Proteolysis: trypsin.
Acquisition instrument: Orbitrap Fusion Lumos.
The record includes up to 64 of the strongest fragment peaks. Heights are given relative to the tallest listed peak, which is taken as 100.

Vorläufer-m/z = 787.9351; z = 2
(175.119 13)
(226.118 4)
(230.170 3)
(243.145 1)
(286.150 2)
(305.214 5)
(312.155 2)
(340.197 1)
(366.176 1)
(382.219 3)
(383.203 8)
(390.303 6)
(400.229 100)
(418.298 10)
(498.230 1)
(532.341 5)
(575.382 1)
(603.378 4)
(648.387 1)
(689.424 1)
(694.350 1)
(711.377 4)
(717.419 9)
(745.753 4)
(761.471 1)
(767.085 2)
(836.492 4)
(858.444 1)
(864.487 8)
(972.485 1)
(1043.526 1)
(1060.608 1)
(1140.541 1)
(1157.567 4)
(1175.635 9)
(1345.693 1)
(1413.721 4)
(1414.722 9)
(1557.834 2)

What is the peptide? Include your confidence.
[+304.2071]-INANFPVDPQR
Confidence: 99%
Close rivals: none close

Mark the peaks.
[(175.119, "y(1)"), (400.229, "y(3)"), (711.377, "y(6)"), (858.444, "y(7)"), (972.485, "y(8)"), (1043.526, "y(9)"), (1157.567, "y(10)"), (418.298, "b(1)"), (532.341, "b(2)"), (603.378, "b(3)"), (717.419, "b(4)"), (864.487, "b(5)"), (1060.608, "b(7)"), (1175.635, "b(8)"), (286.150, "y(2)-17"), (382.219, "y(3)-18"), (383.203, "y(3)-17"), (498.230, "y(4)-17"), (694.350, "y(6)-17"), (1140.541, "y(10)-17"), (390.303, "a(1)"), (575.382, "a(3)"), (689.424, "a(4)"), (836.492, "a(5)"), (226.118, "PQ internal"), (312.155, "PVD internal"), (305.214, "tag ion")]

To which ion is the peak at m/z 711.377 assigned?
mz=711.377; ion=y(6); description=the last 6 residues (PVDPQR), charge 1+